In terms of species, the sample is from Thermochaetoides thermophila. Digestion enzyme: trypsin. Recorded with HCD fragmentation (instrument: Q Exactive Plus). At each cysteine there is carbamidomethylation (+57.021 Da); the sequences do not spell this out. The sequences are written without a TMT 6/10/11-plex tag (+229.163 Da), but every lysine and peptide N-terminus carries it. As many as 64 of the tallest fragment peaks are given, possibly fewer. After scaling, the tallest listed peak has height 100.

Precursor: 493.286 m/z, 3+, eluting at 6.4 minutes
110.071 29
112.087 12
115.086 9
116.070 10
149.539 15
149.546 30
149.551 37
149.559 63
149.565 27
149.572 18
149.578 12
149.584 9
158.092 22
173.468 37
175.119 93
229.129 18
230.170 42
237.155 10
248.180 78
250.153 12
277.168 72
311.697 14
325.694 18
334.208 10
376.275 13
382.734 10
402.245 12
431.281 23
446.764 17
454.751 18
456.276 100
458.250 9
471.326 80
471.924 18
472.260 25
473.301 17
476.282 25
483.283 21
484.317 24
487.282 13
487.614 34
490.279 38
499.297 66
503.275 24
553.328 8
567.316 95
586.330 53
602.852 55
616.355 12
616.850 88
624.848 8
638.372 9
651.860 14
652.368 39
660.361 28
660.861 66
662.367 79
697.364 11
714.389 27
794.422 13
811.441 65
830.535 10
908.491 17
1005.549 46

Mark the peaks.
* 175.119 = y1
* 402.245 = y4
* 499.297 = y5
* 250.153 = y5++
* 586.330 = y6
* 714.389 = y7
* 811.441 = y8
* 908.491 = y9
* 454.751 = y9++
* 1005.549 = y10
* 503.275 = y10++
* 473.301 = b2
* 237.155 = b2++
* 334.208 = b4++
* 382.734 = b5++
* 446.764 = b6++
* 490.279 = b7++
* 567.316 = b9++
* 616.850 = b10++
* 652.368 = b11++
* 158.092 = y1-NH3
* 229.129 = y2-NH3
* 697.364 = y7-NH3
* 794.422 = y8-NH3
* 456.276 = b2-NH3
* 553.328 = b3-NH3
* 277.168 = b3-NH3++
* 325.694 = b4-NH3++
* 487.282 = precursor-H2O+++
* 487.614 = precursor-NH3+++
* 112.087 = imm(R-NH3)
* 230.170 = cleaved tag

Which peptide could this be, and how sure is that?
{"SRPPPQSPGVAR": "99%"}

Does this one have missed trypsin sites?
None were missed.

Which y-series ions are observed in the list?
y1, y4, y5, y6, y7, y8, y9 and y10.

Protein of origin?
Calponin-homology (CH) domain-containing protein (CTHT_0023450, G0S4T4, Chaetomium thermophilum), residues 436 to 447.